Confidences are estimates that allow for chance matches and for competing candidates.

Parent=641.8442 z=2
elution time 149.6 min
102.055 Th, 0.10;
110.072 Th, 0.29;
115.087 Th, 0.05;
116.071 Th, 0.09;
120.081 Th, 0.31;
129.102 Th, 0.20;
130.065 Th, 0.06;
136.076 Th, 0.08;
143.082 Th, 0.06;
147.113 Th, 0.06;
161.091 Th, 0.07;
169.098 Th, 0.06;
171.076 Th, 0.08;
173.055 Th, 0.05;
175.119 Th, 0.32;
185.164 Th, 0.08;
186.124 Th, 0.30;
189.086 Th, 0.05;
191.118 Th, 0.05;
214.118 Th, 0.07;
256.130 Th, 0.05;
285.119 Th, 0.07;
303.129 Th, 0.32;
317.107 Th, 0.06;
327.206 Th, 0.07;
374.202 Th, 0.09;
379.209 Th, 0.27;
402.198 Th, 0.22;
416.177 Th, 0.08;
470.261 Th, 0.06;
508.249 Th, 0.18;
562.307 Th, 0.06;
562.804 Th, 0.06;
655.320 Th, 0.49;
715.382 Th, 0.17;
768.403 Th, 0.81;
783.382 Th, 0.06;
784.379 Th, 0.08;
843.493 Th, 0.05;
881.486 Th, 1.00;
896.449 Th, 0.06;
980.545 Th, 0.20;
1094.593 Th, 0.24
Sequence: STNVLLFEGFR
Chance of being right: 0.99
PTMs: none
Chemical formula: C59H91N15O17
Precursor error: +1.6 ppm
Backbone bonds with an ion: 8 of 10
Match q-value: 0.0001
Residues whose order the peaks leave open: S1-T2, G9-F10
Peaks accounted for: 102.055 imm. E, 120.081 imm. F, 161.091 a2, 171.076 b2-H2O, 175.119 y1, 186.124 internal-NV-CO, 189.086 b2, 214.118 internal-NV, 285.119 b3-H2O, 303.129 b3, 374.202 a4, 379.209 y3, 402.198 b4, 508.249 y4, 655.320 y5, 768.403 y6, 881.486 y7, 980.545 y8, 1094.593 y9

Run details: Digested with trypsin. Mass spectrometer: Q Exactive.